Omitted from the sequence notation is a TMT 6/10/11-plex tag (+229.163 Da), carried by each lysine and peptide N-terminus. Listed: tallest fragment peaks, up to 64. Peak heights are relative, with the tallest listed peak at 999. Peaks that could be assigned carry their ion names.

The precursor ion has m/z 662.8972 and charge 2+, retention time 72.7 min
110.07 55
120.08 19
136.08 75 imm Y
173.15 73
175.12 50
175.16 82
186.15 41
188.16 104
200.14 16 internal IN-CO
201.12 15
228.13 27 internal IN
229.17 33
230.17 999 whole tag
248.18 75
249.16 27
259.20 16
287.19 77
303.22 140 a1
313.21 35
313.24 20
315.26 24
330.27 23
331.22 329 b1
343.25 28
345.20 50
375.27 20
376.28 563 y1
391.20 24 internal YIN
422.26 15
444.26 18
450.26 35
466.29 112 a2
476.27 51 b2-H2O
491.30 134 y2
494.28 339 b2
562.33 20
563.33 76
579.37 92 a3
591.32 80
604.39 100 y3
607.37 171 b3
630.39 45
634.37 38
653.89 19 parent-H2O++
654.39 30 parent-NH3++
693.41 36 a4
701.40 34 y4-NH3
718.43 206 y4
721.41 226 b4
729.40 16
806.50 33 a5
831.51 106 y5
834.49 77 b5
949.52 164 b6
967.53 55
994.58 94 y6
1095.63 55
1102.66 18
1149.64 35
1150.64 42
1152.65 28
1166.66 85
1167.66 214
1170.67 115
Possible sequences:
1. TYINLDK (0.99)
Formula: C55[13C]8H103N11[15N]2O17
Calculated mass: 1323.7804 Da
Precursor error: -0.4 ppm
Backbone bonds with an ion: 6 of 6
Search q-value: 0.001
Observed mass: 1323.780 Da
Termini: one end was not made by the enzyme

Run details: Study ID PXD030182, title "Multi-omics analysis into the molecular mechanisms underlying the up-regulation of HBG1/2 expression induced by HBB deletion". Origin (species): Homo sapiens. Sample conditions: strain: HUDEP2; material: cells; mixed conditions: wild type and HBB knockout. The peptides result from digestion with trypsin. The spectra come from LTQ Orbitrap, and fragmentation was by HCD.